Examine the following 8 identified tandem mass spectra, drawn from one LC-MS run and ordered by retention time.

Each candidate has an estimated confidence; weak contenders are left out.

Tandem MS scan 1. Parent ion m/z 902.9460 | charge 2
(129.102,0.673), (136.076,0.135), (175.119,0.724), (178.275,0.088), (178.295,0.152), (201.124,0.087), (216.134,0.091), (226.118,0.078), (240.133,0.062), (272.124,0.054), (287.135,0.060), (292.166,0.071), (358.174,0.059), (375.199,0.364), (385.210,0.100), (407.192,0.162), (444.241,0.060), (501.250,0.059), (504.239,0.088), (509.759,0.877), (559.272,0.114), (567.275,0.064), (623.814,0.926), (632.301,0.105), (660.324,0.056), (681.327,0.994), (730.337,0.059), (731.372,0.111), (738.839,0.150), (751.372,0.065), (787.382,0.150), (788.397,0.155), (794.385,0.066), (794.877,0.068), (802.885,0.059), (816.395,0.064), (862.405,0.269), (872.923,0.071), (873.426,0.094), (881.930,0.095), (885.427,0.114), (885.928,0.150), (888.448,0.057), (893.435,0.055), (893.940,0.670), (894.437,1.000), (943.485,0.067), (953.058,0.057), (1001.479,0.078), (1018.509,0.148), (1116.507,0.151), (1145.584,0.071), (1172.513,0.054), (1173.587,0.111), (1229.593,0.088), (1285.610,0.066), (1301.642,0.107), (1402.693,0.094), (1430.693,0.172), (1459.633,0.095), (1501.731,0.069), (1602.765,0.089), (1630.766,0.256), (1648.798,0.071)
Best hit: LSKDDIDRMVQEAER
Estimated confidence: near certain
Lower-ranked matches: none
Calculated mass: 1803.8785 Da
Share of listed intensity explained: 74%
Bonds covered: 13 of 14
Labelled peaks: y1 (175.119); b2 (201.124); internal-SK (216.134); y2-NH3 (287.135); y3-NH3 (358.174); y3 (375.199); b4 (444.241); y8-NH3(2+) (501.250); y4 (504.239); y8(2+) (509.759); b5 (559.272); y9(2+) (567.275); y10(2+) (623.814); y5 (632.301); y11(2+) (681.327); y12-NH3(2+) (730.337); y6 (731.372); y12(2+) (738.839); b13(2+) (751.372); b7 (787.382); y13(2+) (802.885); y7 (862.405); parent-H2O(2+) (893.940); parent-NH3(2+) (894.437); b8 (943.485); y8-NH3 (1001.479); y8 (1018.509); y9-NH3 (1116.507); b10 (1173.587); y10-NH3 (1229.593); b11 (1301.642); a12 (1402.693); b12 (1430.693); y12-NH3 (1459.633); b13 (1501.731); b14 (1630.766)

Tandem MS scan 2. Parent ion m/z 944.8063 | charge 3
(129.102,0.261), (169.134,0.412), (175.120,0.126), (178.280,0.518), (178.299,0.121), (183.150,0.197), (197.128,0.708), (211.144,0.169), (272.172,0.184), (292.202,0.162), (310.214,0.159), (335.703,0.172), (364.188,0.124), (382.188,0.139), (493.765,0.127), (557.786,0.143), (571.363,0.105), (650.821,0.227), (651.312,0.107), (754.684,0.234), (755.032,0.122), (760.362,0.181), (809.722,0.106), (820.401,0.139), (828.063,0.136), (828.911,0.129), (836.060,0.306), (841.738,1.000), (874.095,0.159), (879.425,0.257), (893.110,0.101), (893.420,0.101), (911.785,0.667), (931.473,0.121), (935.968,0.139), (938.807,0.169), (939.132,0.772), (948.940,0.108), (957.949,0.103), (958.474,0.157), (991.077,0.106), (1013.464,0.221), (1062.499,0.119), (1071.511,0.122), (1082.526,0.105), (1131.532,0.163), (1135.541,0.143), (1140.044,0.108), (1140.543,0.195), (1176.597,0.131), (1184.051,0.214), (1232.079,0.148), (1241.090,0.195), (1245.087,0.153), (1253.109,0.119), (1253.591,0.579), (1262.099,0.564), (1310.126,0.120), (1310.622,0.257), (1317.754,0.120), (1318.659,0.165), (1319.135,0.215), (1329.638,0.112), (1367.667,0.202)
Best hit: VPLPFHVEQEAREGEEWERELPR
Estimated confidence: near certain
Lower-ranked matches: none
Calculated mass: 2831.3991 Da
Share of listed intensity explained: 64%
Bonds covered: 12 of 22
Labelled peaks: a2 (169.134); y1 (175.120); internal-PL-CO (183.150); b2 (197.128); internal-PL (211.144); y2 (272.172); b3-H2O (292.202); b3 (310.214); y5(2+) (335.703); internal-PFH (382.188); y8(2+) (557.786); y10(2+) (650.821); y13-NH3(2+) (820.401); y13(2+) (828.911); y20(3+) (841.738); y14(2+) (893.420); y22(3+) (911.785); parent-H2O(3+) (938.807); parent-NH3(3+) (939.132); y15-NH3(2+) (948.940); y16-NH3(2+) (1013.464); y17-H2O(2+) (1062.499); y17(2+) (1071.511); y18-NH3(2+) (1131.532); y18(2+) (1140.044); y18(2+) 13C (1140.543); b10 (1176.597); y20-H2O(2+) (1253.109); y20-NH3(2+) (1253.591); y20(2+) (1262.099); y21-NH3(2+) (1310.126); y21-NH3(2+) 13C (1310.622); y21(2+) (1318.659); b22(2+) (1329.638)

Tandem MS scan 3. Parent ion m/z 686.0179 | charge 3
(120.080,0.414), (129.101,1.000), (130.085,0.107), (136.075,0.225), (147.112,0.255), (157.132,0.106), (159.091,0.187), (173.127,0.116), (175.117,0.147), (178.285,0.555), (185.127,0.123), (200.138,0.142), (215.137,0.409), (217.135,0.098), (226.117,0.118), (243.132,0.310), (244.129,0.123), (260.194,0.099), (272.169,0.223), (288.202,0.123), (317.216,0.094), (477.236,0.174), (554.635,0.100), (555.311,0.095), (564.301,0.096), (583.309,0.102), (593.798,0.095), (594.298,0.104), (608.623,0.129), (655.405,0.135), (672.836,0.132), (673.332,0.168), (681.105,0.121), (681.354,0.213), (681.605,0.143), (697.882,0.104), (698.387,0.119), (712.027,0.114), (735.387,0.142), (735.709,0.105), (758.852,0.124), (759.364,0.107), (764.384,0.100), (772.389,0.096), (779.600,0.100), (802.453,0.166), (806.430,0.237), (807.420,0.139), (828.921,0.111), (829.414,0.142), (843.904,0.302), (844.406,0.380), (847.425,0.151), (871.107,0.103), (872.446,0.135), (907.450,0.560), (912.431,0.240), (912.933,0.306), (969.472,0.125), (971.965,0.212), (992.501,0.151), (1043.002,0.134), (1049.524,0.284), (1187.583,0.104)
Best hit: IEASQTEFEKNVWSFLK
Estimated confidence: very likely
Lower-ranked matches: none
Calculated mass: 2055.0313 Da
Share of listed intensity explained: 31%
Bonds covered: 5 of 16
Labelled peaks: Imm-F (120.080); y1-H2O (129.101); y1-NH3 (130.085); y1 (147.112); Imm-W (159.091); a2 (215.137); b2 (243.132); y2 (260.194); y12(2+) (764.384); y15(2+) (907.450); y16(2+) (971.965)

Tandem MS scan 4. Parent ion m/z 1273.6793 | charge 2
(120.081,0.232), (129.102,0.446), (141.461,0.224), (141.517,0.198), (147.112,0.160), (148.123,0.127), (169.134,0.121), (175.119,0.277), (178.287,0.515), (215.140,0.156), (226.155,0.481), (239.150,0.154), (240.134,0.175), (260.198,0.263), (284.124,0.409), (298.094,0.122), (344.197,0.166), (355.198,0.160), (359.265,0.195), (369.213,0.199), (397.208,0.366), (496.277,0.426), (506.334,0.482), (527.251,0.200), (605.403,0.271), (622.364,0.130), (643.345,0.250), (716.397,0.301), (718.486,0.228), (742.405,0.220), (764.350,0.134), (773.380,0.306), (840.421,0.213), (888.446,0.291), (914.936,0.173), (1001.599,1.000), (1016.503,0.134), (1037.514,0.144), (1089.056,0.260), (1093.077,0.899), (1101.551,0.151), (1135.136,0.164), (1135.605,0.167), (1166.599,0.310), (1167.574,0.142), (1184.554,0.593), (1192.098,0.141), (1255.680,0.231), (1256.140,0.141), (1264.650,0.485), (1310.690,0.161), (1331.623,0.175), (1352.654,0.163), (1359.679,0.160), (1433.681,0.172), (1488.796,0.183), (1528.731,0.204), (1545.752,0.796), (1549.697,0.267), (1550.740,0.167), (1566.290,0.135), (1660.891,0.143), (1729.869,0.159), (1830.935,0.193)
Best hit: ITFPKEGDQTSNNIPADIVFVLK
Estimated confidence: near certain
Lower-ranked matches: none
Calculated mass: 2545.3428 Da
Share of listed intensity explained: 55%
Bonds covered: 12 of 22
Labelled peaks: Imm-F (120.081); y1-H2O (129.102); y1 (147.112); b2 (215.140); internal-PK (226.155); y2 (260.198); internal-PAD (284.124); b3-H2O (344.197); internal-PKE (355.198); y3 (359.265); internal-IPAD (397.208); internal-PADIV (496.277); y4 (506.334); y5 (605.403); internal-PADIVF (643.345); b6 (716.397); y6 (718.486); b14(2+) (773.380); b8 (888.446); b17(2+) (914.936); y9 (1001.599); b9 (1016.503); y20(2+) (1093.077); y21(2+) (1166.599); b22-NH3(2+) (1192.098); b14-NH3 (1528.731); b14 (1545.752)

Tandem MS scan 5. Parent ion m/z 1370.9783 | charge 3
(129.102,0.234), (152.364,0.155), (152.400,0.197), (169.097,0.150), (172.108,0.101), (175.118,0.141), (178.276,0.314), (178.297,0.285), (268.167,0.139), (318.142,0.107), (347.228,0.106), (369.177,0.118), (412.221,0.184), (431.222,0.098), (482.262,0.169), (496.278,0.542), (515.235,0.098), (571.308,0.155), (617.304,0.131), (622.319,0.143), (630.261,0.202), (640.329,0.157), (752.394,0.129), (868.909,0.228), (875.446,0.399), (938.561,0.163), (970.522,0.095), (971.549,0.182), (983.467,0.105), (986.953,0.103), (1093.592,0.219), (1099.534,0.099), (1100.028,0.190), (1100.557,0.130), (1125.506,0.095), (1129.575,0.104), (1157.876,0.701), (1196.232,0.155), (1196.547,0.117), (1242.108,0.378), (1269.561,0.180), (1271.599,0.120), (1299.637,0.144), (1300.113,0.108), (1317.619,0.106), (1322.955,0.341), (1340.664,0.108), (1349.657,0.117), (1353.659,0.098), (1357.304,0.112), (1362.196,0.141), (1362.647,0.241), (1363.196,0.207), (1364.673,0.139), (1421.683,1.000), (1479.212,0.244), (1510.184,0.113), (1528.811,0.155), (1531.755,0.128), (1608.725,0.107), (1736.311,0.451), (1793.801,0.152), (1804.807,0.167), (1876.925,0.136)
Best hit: GSPGLLDPC(+57.02)EKDPFDTLATMTDQQREDITSSAQFALR
Estimated confidence: very likely
Lower-ranked matches: none
Calculated mass: 4109.9310 Da
Share of listed intensity explained: 43%
Bonds covered: 13 of 36
Labelled peaks: y1 (175.118); internal-PGL (268.167); b5 (412.221); internal-PGLLD (496.278); b7-H2O (622.319); b7 (640.329); y15(2+) (875.446); y17(2+) (983.467); y10 (1093.592); y19(2+) (1099.534); y19(2+) 13C (1100.028); y22(2+) (1242.108); b12 (1269.561); y23(2+) (1299.637); y35(3+) (1322.955); y24-NH3(2+) (1364.673); y25(2+) (1421.683); y26(2+) (1479.212); y30(2+) (1736.311); y31(2+) (1793.801)

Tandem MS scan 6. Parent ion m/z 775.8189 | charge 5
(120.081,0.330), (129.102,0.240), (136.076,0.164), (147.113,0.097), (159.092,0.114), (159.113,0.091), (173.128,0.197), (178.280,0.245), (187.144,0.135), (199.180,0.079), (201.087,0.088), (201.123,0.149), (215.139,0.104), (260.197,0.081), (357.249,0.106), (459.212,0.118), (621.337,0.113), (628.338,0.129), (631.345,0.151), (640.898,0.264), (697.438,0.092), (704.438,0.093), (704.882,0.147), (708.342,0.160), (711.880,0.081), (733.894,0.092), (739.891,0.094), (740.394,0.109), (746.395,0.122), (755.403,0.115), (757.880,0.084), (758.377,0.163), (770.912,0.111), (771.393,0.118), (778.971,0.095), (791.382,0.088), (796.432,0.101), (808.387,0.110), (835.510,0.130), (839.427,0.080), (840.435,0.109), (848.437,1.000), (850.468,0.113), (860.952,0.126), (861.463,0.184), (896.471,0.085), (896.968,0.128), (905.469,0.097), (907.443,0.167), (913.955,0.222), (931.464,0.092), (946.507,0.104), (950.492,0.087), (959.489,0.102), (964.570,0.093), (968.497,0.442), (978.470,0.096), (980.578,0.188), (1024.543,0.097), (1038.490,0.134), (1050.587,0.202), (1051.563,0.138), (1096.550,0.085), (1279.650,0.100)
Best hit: FGMLKDHQSVTGNVTAFDGSILYLPVKLQQVVELK
Estimated confidence: very likely
Lower-ranked matches: none
Calculated mass: 3874.0703 Da
Share of listed intensity explained: 21%
Bonds covered: 9 of 34
Labelled peaks: Imm-F (120.081); y1-H2O (129.102); Imm-Y (136.076); y1 (147.113); y2 (260.197); y11(2+) (640.898); y12(2+) (697.438); b13(2+) (708.342); b14(2+) (757.880); y13(2+) (778.971); b15(2+) (808.387); y14(2+) (835.510); b20-NH3(2+) (1038.490)

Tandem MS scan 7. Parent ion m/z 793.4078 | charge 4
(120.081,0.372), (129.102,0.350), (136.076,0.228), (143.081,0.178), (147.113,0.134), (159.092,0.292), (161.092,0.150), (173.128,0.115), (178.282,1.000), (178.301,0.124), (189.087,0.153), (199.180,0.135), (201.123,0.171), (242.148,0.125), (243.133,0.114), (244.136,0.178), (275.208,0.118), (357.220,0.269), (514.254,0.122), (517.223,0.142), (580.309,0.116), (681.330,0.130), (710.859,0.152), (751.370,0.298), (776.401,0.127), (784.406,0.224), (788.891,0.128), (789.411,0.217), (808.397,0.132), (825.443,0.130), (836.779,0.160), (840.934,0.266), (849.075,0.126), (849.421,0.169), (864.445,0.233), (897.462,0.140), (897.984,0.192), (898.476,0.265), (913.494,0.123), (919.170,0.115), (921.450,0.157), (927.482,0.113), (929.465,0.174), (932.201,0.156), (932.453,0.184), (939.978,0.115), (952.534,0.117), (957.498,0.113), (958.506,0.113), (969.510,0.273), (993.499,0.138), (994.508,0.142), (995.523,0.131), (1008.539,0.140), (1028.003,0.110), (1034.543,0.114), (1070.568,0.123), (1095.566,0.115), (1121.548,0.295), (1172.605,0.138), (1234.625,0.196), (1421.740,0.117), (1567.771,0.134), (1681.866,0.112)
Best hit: STNDVFKEINTQILFWIQEITEMDKK
Estimated confidence: near certain
Lower-ranked matches: none
Calculated mass: 3169.6006 Da
Share of listed intensity explained: 35%
Bonds covered: 13 of 25
Labelled peaks: Imm-F (120.081); y1-H2O (129.102); y1 (147.113); Imm-W (159.092); a2 (161.092); b2 (189.087); y2 (275.208); b5 (517.223); y11(2+) (710.859); y6 (751.370); y12(2+) (784.406); parent-H2O(4+) (788.891); y13(2+) (840.934); y7 (864.445); y14(2+) (897.462); y8 (993.499); y8 13C (994.508); y9 (1121.548); y10 (1234.625); y12 (1567.771)

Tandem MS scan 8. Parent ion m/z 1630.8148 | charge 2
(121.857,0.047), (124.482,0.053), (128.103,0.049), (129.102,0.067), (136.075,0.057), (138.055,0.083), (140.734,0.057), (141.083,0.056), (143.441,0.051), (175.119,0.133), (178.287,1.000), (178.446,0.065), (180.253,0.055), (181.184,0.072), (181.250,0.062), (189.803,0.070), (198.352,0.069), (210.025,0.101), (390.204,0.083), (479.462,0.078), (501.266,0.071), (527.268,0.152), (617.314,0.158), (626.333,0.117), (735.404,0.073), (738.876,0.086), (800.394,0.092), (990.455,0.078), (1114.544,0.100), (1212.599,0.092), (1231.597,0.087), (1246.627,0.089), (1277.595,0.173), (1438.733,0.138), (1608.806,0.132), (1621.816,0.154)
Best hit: ALVMEQQPNGLLSVQFIDYGNMSVVHTNR
Estimated confidence: very likely
Lower-ranked matches: none
Calculated mass: 3259.6118 Da
Share of listed intensity explained: 26%
Bonds covered: 7 of 28
Labelled peaks: Imm-Y (136.075); y1 (175.119); y3 (390.204); y4 (527.268); y5 (626.333); b7 (800.394); y10 (1114.544); y11 (1277.595); parent-H2O(2+) (1621.816)

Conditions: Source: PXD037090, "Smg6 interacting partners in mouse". The sample analysed here came from Mus musculus. Experimental condition: material: chromatoid body from testis; genotype: control (Smg6 floxed, Ngn3-Cre negative); extract: DDX4 immunoprecipitation (chromatoid body isolation). Cleavage enzyme: trypsin. Precursors were fragmented using HCD; instrument: LTQ Orbitrap Elite.